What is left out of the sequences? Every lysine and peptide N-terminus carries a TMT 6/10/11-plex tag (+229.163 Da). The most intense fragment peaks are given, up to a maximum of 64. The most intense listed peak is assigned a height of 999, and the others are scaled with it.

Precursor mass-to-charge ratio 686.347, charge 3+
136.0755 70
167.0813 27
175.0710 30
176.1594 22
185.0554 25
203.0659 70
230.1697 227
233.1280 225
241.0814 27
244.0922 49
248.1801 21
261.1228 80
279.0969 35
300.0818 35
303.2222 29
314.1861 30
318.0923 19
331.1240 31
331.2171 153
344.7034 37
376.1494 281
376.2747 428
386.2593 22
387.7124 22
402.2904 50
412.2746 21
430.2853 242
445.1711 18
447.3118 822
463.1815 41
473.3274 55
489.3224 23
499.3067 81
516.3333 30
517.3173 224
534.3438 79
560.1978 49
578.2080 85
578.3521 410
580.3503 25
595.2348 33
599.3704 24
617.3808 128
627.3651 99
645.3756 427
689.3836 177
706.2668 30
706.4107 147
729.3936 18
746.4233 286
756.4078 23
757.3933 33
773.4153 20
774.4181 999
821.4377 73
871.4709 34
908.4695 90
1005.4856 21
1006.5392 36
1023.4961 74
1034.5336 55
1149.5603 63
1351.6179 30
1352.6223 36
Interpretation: TVSQEPYDSDQMAK
Probability correct: 99%
Alternative assignments: none close
Elemental formula: C82[13C]8H143N19[15N]2O31S | Matched intensity: 92% | Bonds covered: 13 of 13 | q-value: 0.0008 | Source protein: Vesicle-fusing ATPase 1 (comt, P46461) | Species: Drosophila melanogaster | Observed mass: 2056.019 Da
Assignments:
* 376.2747 = y1+
* 447.3118 = y2+
* 578.3521 = y3+
* 706.4107 = y4+
* 821.4377 = y5+
* 908.4695 = y6+
* 1023.4961 = y7+
* 331.2171 = b1+
* 430.2853 = b2+
* 517.3173 = b3+
* 645.3756 = b4+
* 774.4181 = b5+
* 871.4709 = b6+
* 1034.5336 = b7+
* 1149.5603 = b8+
* 1351.6179 = b10+
* 689.3836 = y4-NH3+
* 1005.4856 = y7-H2O+
* 412.2746 = b2-H2O+
* 499.3067 = b3-H2O+
* 627.3651 = b4-H2O+
* 756.4078 = b5-H2O+
* 757.3933 = b5-NH3+
* 303.2222 = a1+
* 402.2904 = a2+
* 489.3224 = a3+
* 617.3808 = a4+
* 746.4233 = a5+
* 1006.5392 = a7+
* 175.0710 = internal DS-CO
* 185.0554 = internal DS-H2O
* 203.0659 = internal DS
* 233.1280 = internal PY-CO
* 244.0922 = internal DQ
* 261.1228 = internal PY
* 279.0969 = internal YD
* 300.0818 = internal DSD-H2O
* 318.0923 = internal DSD
* 331.1240 = internal SDQ
* 376.1494 = internal PYD
* 463.1815 = internal PYDS
* 578.2080 = internal PYDSD
* 706.2668 = internal PYDSDQ
* 136.0755 = imm(Y)
* 230.1697 = tag ion
* 1352.6223 = b10+ isotope

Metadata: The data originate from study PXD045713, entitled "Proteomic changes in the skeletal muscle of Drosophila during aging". The origin of the sample is Drosophila melanogaster. Sample details: run type: fraction series; strain: w1118; material: thorax (skeletal muscle), male; mixed conditions: age 1 week and 8 weeks; fraction: 3. The digesting enzyme was trypsin. Run on Orbitrap Fusion, fragmented with HCD.